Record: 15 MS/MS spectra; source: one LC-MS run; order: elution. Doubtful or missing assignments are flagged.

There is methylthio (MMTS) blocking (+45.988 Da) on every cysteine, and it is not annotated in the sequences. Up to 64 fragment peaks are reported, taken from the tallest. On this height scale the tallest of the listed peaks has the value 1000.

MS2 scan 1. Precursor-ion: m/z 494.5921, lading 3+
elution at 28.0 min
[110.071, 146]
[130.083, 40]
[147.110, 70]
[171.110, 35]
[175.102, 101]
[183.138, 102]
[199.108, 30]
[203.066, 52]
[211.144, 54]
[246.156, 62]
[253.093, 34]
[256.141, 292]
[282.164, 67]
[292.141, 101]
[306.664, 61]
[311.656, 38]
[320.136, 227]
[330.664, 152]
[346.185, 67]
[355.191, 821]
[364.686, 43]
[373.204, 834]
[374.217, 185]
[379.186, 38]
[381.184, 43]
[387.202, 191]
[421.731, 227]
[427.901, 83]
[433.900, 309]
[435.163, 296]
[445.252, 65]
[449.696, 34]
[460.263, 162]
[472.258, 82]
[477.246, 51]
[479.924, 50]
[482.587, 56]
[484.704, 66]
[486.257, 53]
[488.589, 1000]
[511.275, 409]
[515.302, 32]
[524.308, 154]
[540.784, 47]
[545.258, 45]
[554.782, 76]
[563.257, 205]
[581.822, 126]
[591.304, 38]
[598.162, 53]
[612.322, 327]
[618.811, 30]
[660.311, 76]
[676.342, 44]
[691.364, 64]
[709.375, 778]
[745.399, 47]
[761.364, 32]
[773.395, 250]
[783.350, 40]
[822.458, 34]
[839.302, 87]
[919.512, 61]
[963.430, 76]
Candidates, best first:
- (pyro)-QAHDKPLPTHQAR - 0.99
Mods: cyclisation to pyroglutamate on the N-terminus | Molecular formula: C64H100N22O19 | Explained intensity: 71%
Interpreted peaks:
- 110.071: immonium H
- 199.108: int. PT
- 211.144: int. PL
- 246.156: y2
- 253.093: int. HD
- 256.141: y4 2+
- 292.141: a3
- 306.664: y5 2+
- 320.136: b3
- 346.185: y6-H2O 2+
- 355.191: y6 2+
- 374.217: y3
- 387.202: b7 2+
- 433.900: y11 3+
- 435.163: b4
- 460.263: y8 2+
- 477.246: b9-H2O 2+
- 486.257: b9 2+
- 488.589: p-H2O 3+
- 511.275: y4
- 515.302: y9-H2O 2+
- 524.308: y9 2+
- 554.782: b10 2+
- 563.257: b5
- 581.822: y10 2+
- 612.322: y5
- 618.811: b11 2+
- 660.311: b6
- 691.364: y6-H2O
- 709.375: y6
- 745.399: a7
- 773.395: b7
- 822.458: y7
- 919.512: y8

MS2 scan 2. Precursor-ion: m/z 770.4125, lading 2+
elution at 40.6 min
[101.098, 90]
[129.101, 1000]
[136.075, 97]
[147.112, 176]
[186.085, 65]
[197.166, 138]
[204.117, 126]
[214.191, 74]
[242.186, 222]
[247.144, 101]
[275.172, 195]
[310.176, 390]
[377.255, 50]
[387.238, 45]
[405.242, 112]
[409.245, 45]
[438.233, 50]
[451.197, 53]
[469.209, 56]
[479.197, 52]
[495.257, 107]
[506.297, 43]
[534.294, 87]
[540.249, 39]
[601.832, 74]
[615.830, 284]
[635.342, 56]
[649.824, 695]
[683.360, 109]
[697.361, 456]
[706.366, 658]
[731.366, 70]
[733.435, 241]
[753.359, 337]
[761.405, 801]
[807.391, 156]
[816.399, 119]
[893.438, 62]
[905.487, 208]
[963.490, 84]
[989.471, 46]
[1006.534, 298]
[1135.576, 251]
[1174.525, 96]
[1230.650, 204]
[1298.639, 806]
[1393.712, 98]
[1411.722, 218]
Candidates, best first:
- KIYETGDRPAVYK - 0.99
Mods: none | Molecular formula: C70H110N18O21 | Explained intensity: 70%
Interpreted peaks:
- 136.075: immonium Y
- 147.112: y1
- 214.191: a2
- 242.186: b2
- 310.176: y2
- 377.255: a3
- 387.238: b3-H2O
- 409.245: y3
- 495.257: y9-NH3 2+
- 506.297: a4
- 534.294: b4
- 615.830: b11 2+
- 635.342: b5
- 649.824: y11 2+
- 697.361: b12 2+
- 706.366: y12 2+
- 733.435: y6
- 761.405: p-H2O 2+
- 807.391: b7
- 905.487: y8
- 963.490: b8
- 1006.534: y9
- 1135.576: y10
- 1230.650: b11
- 1298.639: y11
- 1393.712: b12
- 1411.722: y12

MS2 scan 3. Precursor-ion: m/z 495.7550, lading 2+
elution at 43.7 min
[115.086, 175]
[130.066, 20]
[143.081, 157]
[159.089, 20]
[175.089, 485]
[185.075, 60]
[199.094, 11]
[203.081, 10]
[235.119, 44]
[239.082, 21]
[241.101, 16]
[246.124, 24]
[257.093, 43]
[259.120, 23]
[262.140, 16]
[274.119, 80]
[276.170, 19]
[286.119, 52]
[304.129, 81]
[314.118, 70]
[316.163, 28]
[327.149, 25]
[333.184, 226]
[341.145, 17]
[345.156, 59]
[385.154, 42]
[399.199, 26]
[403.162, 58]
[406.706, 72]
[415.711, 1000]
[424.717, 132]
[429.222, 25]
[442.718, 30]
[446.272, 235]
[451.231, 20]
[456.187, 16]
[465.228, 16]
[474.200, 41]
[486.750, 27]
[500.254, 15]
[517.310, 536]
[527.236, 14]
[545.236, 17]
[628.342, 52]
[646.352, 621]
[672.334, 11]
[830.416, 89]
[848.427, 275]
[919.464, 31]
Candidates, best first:
- MAAAEVRDK - 0.35
Interpreted peaks:
- 175.089: a2
- 185.075: b2-H2O
- 203.081: b2
- 246.124: a3
- 262.140: y2
- 274.119: b3
- 327.149: b4-H2O
- 345.156: b4
- 456.187: b5-H2O
- 474.200: b5
- 486.750: p-H2O 2+
- 517.310: y4
- 628.342: y5-H2O
- 646.352: y5

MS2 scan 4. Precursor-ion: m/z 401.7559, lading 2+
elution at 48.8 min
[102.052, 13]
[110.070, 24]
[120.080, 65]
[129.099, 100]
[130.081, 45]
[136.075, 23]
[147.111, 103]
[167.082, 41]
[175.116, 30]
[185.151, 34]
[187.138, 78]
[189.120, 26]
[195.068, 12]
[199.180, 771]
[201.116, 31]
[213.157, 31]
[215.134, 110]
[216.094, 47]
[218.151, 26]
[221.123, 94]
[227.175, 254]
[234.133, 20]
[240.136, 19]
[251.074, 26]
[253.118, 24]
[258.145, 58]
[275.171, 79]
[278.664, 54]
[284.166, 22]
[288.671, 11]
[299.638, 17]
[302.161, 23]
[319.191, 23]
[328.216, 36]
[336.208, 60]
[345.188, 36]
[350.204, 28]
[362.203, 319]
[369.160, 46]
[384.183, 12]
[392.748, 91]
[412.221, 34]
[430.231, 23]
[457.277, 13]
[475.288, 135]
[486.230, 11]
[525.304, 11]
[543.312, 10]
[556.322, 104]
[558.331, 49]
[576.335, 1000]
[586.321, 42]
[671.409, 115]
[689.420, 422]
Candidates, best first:
- ILTLSQK - 0.95
Mods: none | Molecular formula: C36H67N9O11 | Explained intensity: 70%
Interpreted peaks:
- 147.111: y1
- 199.180: a2
- 227.175: b2
- 258.145: y2-NH3
- 275.171: y2
- 288.671: y5 2+
- 336.208: y6-H2O 2+
- 362.203: y3
- 392.748: p-H2O 2+
- 430.231: int. TLSQ
- 457.277: y4-H2O
- 475.288: y4
- 576.335: y5
- 671.409: y6-H2O
- 689.420: y6

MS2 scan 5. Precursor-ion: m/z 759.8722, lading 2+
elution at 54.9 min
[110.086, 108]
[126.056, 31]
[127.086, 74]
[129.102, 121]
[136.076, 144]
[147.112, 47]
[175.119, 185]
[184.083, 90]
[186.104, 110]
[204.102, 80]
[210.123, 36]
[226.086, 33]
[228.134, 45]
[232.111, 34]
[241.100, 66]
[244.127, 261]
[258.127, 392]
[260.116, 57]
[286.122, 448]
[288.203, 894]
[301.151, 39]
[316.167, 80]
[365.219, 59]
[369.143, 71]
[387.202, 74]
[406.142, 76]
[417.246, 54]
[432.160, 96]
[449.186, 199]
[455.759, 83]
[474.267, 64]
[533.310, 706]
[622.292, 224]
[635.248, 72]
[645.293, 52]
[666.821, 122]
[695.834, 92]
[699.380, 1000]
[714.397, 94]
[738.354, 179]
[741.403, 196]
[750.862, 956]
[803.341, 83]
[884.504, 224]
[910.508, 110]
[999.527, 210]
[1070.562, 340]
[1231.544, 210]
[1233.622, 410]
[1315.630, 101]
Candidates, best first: no confident match

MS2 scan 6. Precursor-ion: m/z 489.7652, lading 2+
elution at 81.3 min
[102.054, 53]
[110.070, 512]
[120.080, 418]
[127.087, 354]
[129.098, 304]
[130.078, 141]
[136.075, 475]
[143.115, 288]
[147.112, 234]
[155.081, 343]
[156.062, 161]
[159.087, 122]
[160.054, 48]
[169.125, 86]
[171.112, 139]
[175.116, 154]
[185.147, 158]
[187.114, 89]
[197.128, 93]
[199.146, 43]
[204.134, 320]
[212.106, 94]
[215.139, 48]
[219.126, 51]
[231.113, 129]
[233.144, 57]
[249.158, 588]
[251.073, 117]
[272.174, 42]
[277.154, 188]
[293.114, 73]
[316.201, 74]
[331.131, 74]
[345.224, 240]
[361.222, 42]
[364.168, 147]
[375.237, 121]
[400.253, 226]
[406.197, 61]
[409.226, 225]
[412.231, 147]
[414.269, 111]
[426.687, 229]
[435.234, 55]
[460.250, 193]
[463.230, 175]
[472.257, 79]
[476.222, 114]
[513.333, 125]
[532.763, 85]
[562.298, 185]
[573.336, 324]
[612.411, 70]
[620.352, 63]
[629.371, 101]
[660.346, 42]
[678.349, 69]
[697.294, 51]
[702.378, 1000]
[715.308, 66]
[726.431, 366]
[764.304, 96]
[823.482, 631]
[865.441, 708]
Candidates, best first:
- IYELDGLR - 0.99
Mods: none | Molecular formula: C44H71N11O14 | Explained intensity: 33%
Interpreted peaks:
- 102.054: immonium E
- 136.075: immonium Y
- 175.116: y1
- 249.158: a2
- 277.154: b2
- 345.224: y3
- 406.197: b3
- 460.250: y4
- 573.336: y5
- 702.378: y6
- 865.441: y7

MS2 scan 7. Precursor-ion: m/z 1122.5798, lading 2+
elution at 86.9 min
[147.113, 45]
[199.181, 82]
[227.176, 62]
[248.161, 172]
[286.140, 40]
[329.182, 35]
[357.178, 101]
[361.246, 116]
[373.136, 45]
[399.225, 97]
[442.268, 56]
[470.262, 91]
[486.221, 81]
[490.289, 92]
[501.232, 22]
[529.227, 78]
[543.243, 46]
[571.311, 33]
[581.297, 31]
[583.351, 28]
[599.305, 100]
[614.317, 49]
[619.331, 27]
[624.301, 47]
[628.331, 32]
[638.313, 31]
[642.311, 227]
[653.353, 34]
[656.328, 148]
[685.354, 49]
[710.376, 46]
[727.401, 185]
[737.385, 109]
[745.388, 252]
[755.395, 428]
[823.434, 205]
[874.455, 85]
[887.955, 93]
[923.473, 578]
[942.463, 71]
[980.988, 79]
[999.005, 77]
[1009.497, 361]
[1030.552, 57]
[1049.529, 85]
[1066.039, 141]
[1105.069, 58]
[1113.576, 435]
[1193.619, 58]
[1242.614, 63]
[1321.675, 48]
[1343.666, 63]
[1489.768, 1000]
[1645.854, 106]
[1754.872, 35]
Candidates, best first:
- LLGDAEGVPAQYRPSAEELTK - 0.99
Mods: none | Molecular formula: C98H158N26O34 | Explained intensity: 78%
Interpreted peaks:
- 147.113: y1
- 199.181: a2
- 227.176: b2
- 248.161: y2
- 286.140: int. LGD
- 357.178: int. LGDA
- 361.246: y3
- 373.136: int. GDAE
- 399.225: b4
- 442.268: a5
- 470.262: b5
- 490.289: y4
- 571.311: a6
- 581.297: b6-H2O
- 599.305: b6
- 619.331: y5
- 628.331: a7
- 638.313: b7-H2O
- 656.328: b7
- 727.401: a8
- 737.385: b8-H2O
- 745.388: y13 2+
- 755.395: b8
- 823.434: y15 2+
- 874.455: y8
- 887.955: y16 2+
- 942.463: b18 2+
- 980.988: y18 2+
- 999.005: b19 2+
- 1009.497: y19 2+
- 1030.552: y9
- 1049.529: b20 2+
- 1066.039: y20 2+
- 1113.576: p-H2O 2+
- 1193.619: y10
- 1321.675: y11
- 1489.768: y13
- 1645.854: y15
- 1754.872: b17

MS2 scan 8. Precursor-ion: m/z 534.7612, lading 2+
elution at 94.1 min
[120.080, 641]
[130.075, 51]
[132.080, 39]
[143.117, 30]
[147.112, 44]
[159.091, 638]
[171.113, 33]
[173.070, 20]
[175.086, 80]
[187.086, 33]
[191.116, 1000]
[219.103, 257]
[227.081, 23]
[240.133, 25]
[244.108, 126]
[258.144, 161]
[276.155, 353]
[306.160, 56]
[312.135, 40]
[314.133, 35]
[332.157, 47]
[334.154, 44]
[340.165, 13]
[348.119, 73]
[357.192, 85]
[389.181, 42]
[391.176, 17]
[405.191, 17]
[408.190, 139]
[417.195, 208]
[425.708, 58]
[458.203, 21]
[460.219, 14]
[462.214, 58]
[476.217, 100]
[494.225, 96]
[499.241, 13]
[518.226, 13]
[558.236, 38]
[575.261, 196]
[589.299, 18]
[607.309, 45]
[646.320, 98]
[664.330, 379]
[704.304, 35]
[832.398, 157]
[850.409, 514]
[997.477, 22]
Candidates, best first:
- M(ox)RTMKEEK - 0.25
- MRTM(ox)KEEK - 0.05
The peaks do not settle the modification site.
Interpreted peaks, taking the likeliest candidate:
- 147.112: y1
- 258.144: y2-H2O
- 276.155: y2
- 405.191: b3
- 518.226: b4-H2O
- 646.320: b5-H2O
- 664.330: b5

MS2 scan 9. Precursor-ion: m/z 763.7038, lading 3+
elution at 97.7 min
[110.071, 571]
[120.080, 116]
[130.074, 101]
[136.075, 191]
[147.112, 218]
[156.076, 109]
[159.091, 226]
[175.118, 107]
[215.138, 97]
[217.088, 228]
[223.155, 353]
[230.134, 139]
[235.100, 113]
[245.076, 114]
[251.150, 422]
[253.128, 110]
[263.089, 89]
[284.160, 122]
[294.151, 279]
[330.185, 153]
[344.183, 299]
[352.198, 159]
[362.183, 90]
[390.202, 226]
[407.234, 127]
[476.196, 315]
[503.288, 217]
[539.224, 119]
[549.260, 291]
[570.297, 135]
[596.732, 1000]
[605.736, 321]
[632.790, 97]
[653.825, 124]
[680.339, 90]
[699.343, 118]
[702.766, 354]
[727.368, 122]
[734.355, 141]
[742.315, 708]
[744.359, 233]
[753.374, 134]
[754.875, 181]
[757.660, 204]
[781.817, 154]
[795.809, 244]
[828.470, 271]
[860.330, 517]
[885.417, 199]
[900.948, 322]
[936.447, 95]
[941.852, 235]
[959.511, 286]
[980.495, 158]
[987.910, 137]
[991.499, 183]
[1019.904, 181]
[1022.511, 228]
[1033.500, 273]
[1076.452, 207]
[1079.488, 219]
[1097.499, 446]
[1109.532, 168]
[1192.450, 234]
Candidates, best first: no peptide assigned

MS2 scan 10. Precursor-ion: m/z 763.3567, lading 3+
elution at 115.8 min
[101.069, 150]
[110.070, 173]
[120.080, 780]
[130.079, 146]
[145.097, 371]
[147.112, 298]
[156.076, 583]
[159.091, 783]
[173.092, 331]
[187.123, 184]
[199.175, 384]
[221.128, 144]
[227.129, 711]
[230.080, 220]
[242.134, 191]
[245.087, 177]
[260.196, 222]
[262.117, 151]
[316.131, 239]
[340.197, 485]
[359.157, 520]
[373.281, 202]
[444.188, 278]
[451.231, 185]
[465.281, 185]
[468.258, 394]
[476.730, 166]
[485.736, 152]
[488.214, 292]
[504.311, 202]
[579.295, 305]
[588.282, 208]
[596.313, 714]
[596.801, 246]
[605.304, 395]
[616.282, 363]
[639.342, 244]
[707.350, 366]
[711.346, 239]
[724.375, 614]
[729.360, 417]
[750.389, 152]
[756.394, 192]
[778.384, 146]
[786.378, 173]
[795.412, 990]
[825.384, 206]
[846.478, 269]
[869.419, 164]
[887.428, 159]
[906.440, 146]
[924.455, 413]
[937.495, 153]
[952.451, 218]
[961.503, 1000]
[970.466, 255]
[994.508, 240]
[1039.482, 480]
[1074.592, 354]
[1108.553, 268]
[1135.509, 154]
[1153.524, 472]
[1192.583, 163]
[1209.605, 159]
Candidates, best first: not identified

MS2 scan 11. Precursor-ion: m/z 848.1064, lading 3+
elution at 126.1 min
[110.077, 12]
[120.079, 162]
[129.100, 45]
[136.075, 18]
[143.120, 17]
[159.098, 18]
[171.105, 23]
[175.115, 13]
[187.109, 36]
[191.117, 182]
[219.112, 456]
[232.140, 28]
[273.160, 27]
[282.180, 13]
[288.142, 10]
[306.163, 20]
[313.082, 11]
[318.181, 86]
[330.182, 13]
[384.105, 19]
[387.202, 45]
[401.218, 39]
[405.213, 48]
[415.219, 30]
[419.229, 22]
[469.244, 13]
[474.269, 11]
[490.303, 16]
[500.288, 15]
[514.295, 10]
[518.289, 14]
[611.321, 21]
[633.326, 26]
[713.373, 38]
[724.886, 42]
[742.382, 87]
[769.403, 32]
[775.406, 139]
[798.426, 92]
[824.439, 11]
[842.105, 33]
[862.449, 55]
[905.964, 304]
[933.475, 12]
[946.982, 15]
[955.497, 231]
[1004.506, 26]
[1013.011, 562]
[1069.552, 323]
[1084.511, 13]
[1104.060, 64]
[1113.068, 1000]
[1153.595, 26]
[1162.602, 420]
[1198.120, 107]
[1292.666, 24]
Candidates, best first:
- FAVSLDVSQFRPEELNVHLEGR - 0.99
Mods: none | Molecular formula: C113H176N32O35 | Explained intensity: 91%
Interpreted peaks:
- 120.079: immonium F
- 187.109: int. VS
- 191.117: a2
- 219.112: b2
- 232.140: y2
- 306.163: y5 2+
- 318.181: b3
- 387.202: b4-H2O
- 405.213: b4
- 415.219: int. VSLD
- 474.269: y4
- 500.288: b5-H2O
- 611.321: y5
- 633.326: b6
- 724.886: y12 2+
- 742.382: y19 3+
- 775.406: y20 3+
- 798.426: y13 2+
- 824.439: y7
- 842.105: p-H2O 3+
- 862.449: y14 2+
- 905.964: y15 2+
- 946.982: y16-NH3 2+
- 955.497: y16 2+
- 1004.506: y17-NH3 2+
- 1013.011: y17 2+
- 1069.552: y18 2+
- 1104.060: y19-H2O 2+
- 1113.068: y19 2+
- 1153.595: y20-H2O 2+
- 1162.602: y20 2+
- 1198.120: y21 2+
- 1292.666: y11

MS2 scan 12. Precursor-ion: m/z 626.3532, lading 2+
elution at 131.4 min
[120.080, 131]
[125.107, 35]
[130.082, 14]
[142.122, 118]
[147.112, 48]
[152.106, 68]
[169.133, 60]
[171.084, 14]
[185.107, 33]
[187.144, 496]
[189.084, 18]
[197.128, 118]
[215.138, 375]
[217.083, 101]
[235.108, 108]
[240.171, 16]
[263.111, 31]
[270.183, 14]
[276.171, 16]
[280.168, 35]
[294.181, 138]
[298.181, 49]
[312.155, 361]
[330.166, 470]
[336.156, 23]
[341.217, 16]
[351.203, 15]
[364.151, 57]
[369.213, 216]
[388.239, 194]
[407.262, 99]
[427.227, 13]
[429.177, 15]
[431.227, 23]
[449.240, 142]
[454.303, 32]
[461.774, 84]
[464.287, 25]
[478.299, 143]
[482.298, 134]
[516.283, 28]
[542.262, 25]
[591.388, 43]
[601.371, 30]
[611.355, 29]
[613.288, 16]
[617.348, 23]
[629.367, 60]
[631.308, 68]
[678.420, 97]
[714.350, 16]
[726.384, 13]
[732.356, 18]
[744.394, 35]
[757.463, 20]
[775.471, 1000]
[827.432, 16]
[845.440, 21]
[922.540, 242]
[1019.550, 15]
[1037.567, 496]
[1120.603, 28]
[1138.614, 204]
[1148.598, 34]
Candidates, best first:
- LTDFPSIAIFK - 0.99
Mods: none | Molecular formula: C61H94N12O16 | Explained intensity: 82%
Interpreted peaks:
- 120.080: immonium F
- 147.112: y1
- 187.144: a2
- 197.128: b2-H2O
- 215.138: b2
- 217.083: int. TD
- 276.171: y2-H2O
- 294.181: y2
- 312.155: b3-H2O
- 330.166: b3
- 364.151: int. TDF
- 369.213: int. PSIA
- 388.239: y7 2+
- 407.262: y3
- 461.774: y8 2+
- 478.299: y4
- 482.298: int. PSIAI
- 591.388: y5
- 617.348: p-H2O 2+
- 629.367: int. PSIAIF
- 678.420: y6
- 757.463: y7-H2O
- 775.471: y7
- 827.432: b8-H2O
- 845.440: b8
- 922.540: y8
- 1019.550: y9-H2O
- 1037.567: y9
- 1120.603: y10-H2O
- 1138.614: y10

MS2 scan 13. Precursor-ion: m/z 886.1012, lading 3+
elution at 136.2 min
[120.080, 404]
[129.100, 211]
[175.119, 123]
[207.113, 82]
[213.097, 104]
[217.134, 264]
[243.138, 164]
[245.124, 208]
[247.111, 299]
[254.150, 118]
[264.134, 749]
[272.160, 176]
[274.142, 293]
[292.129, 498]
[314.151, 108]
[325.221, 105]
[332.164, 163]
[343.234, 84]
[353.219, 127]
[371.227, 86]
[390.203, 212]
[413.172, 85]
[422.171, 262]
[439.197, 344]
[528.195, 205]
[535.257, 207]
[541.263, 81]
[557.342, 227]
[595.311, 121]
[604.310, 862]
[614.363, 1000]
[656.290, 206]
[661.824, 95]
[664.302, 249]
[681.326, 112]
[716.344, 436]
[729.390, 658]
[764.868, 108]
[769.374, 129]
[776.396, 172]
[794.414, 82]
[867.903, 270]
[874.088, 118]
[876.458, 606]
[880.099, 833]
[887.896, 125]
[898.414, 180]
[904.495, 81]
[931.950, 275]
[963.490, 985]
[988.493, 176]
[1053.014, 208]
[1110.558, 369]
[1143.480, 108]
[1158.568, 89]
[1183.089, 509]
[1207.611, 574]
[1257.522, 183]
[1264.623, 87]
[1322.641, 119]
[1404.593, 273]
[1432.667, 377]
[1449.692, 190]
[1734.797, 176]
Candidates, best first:
- QYFLEIKPDAEDPFSFDGPSVVR - 0.99
Mods: none | Molecular formula: C123H178N28O38 | Explained intensity: 76%
Interpreted peaks:
- 120.080: immonium F
- 175.119: y1
- 264.134: a2
- 292.129: b2
- 353.219: int. EIK-H2O
- 371.227: int. EIK
- 390.203: int. FLE
- 422.171: b3-NH3
- 439.197: b3
- 528.195: int. PDAED
- 535.257: b4-NH3
- 557.342: y5
- 604.310: y11 2+
- 614.363: y6
- 661.824: y12 2+
- 664.302: b5-NH3
- 681.326: b5
- 716.344: b12-H2O 2+
- 729.390: y7
- 764.868: b13-H2O 2+
- 776.396: b6-H2O
- 794.414: b6
- 867.903: y16 2+
- 876.458: y8
- 880.099: p-H2O 3+
- 904.495: b7-H2O
- 931.950: y17 2+
- 963.490: y9
- 988.493: y18 2+
- 1053.014: y19 2+
- 1110.558: y10
- 1183.089: y21 2+
- 1207.611: y11
- 1264.623: y22 2+
- 1322.641: y12
- 1432.667: b12-NH3
- 1449.692: b12
- 1734.797: y16

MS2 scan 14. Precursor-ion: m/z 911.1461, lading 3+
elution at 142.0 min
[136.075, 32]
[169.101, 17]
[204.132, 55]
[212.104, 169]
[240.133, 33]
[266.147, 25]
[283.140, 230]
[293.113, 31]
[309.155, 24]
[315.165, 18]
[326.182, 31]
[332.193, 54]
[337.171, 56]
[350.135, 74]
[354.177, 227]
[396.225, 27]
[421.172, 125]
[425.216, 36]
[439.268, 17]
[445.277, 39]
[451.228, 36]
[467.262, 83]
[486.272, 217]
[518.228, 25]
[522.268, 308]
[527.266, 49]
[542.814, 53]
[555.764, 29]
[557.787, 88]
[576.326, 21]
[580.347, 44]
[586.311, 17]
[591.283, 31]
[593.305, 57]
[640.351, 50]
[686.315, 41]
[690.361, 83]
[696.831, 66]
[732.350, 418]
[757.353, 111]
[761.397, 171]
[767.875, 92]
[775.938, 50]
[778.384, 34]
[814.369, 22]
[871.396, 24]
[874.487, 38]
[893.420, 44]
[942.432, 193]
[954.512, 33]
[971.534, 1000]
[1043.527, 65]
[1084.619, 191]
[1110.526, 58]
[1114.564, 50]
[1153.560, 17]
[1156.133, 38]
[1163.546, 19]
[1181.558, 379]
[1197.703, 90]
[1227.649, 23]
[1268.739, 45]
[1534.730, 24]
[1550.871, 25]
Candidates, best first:
- YEGAPPAAGGAPAAPNAALLPLANMIQGK - 0.99
Mods: none | Molecular formula: C122H195N33O36S | Explained intensity: 80%
Interpreted peaks:
- 136.075: immonium Y
- 204.132: y2
- 212.104: int. PN
- 240.133: int. PAA
- 283.140: int. APN
- 293.113: b2
- 315.165: y3-NH3
- 332.193: y3
- 337.171: y6-NH3 2+
- 350.135: b3
- 354.177: int. AAPN
- 396.225: int. PLAN
- 421.172: b4
- 425.216: int. PAAGGA
- 445.277: y4
- 451.228: int. PAAPN
- 467.262: int. PNAAL
- 486.272: y9 2+
- 518.228: b5
- 522.268: int. PAAPNA
- 527.266: int. PLANM
- 542.814: y10 2+
- 580.347: int. PNAALL
- 640.351: int. PLANMI
- 686.315: b7
- 690.361: y6
- 757.353: b8
- 761.397: y7
- 775.938: y15 2+
- 814.369: b9
- 871.396: b10
- 874.487: y8
- 942.432: b11
- 954.512: y9-NH3
- 971.534: y9
- 1084.619: y10
- 1110.526: b13
- 1153.560: a14
- 1156.133: y25 2+
- 1163.546: b14-H2O
- 1181.558: b14
- 1197.703: y11
- 1268.739: y12
- 1534.730: b18
- 1550.871: y15

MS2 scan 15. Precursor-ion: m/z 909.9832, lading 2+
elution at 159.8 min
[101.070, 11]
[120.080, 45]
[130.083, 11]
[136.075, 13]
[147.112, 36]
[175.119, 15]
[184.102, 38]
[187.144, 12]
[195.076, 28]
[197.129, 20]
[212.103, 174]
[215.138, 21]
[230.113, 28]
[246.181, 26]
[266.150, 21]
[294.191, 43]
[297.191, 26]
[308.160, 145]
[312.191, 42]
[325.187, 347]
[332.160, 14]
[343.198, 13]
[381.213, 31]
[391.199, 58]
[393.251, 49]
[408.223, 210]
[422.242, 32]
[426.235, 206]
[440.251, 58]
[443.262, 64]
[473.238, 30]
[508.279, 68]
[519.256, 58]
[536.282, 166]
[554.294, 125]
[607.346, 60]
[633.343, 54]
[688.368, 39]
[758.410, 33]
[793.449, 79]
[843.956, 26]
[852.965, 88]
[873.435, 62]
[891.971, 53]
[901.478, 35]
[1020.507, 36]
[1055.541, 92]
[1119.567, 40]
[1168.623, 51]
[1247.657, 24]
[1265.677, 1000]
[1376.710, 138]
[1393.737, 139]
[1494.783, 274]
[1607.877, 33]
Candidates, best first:
- NPLTQPLFDSVVDFVK - 0.99
Mods: none | Molecular formula: C85H131N19O25 | Explained intensity: 87%
Interpreted peaks:
- 101.070: immonium Q
- 120.080: immonium F
- 147.112: y1
- 187.144: int. LT-CO
- 195.076: b2-NH3
- 197.129: int. LT-H2O
- 212.103: b2
- 215.138: int. LT
- 230.113: int. TQ
- 246.181: y2
- 297.191: a3
- 308.160: b3-NH3
- 312.191: int. PLT
- 325.187: b3
- 343.198: int. LTQ
- 393.251: y3
- 408.223: b4-H2O
- 426.235: b4
- 440.251: int. PLTQ
- 473.238: int. PLFD
- 508.279: y4
- 536.282: b5-H2O
- 554.294: b5
- 607.346: y5
- 633.343: y11 2+
- 688.368: y12-H2O 2+
- 793.449: y7
- 843.956: y15-H2O 2+
- 852.965: y15 2+
- 901.478: p-NH3 2+
- 1055.541: y9
- 1168.623: y10
- 1247.657: y11-H2O
- 1265.677: y11
- 1376.710: y12-NH3
- 1393.737: y12
- 1494.783: y13
- 1607.877: y14

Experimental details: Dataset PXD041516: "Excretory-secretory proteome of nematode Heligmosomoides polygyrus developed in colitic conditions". Taxonomy: Heligmosomoides polygyrus bakeri. Sample details: material: excretory-secretory products; time: L4 stage (6 days post infection). Protease: trypsin. These spectra were measured on LTQ Orbitrap Elite.